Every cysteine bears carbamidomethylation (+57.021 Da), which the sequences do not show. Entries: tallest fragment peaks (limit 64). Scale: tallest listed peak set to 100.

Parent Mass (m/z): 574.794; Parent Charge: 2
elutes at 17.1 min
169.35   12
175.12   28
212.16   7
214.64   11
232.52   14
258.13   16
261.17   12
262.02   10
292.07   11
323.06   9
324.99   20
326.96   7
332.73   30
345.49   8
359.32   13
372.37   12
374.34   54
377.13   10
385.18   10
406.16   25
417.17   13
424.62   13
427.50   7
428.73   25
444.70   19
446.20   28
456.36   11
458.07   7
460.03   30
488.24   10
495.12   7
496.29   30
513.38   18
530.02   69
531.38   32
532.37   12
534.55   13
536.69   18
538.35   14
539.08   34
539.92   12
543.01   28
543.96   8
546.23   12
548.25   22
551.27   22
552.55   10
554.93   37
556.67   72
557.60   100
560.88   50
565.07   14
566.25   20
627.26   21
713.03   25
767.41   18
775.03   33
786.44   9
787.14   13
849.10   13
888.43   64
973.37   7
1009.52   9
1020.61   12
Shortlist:
#1 M(+15.99)LINEGNVSR	95%
Calculated monoisotopic mass: 1147.5656 Da
Source protein: Putative pre-16S rRNA nuclease (C8U37_101184, A0A2T5IR99)
Protein positions: 106-115
Protein's organism: Trichococcus patagoniensis
Precursor neutral mass: 1147.573 Da
Interpreted peaks: y1 at 175.12, y7 at 775.03, y8 at 888.43, y8²⁺ at 444.70, b2 at 261.17, b3 at 374.34, b4 at 488.24, y4-NH3 at 458.07

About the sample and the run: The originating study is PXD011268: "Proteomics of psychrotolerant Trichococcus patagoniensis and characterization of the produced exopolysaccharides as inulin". Organism of origin: Trichococcus patagoniensis. Sample conditions: strain: DSM 18806T; material: cells; treatment: growth at 0 °C; extract: French press lysate, in-gel tryptic digest; fraction: gel slice d. Protease used: trypsin. Mass spectrometer: LTQ Orbitrap. Fragmentation method: CID. Fragment tolerance: 0.5 m/z.